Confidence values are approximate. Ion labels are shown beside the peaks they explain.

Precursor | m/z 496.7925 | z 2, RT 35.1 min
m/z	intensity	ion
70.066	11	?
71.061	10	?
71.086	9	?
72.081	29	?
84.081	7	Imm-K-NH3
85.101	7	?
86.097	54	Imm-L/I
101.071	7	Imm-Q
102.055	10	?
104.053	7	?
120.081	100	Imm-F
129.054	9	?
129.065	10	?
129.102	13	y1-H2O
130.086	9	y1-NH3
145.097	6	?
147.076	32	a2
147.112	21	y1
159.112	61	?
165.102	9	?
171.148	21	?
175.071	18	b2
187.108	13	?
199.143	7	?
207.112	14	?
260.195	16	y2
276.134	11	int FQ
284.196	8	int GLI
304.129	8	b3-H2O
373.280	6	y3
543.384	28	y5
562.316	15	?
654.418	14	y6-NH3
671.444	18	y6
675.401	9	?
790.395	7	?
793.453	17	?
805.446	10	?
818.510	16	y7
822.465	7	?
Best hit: SSFQGLILK (0.99)
Modifications: none
Molecular formula: C46H77N11O13
Monoisotopic mass: 991.5702 Da
Matched intensity: 56%
From protein: Zinc finger protein 354A (ZNF354A, O60765)
Observed mass: 991.570 Da
Order not fixed by the main ion series: G5-L6

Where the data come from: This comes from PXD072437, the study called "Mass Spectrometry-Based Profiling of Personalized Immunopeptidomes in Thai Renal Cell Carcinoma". The biological material was derived from Homo sapiens. There was no protease digestion in this experiment. Acquired on Q Exactive HF.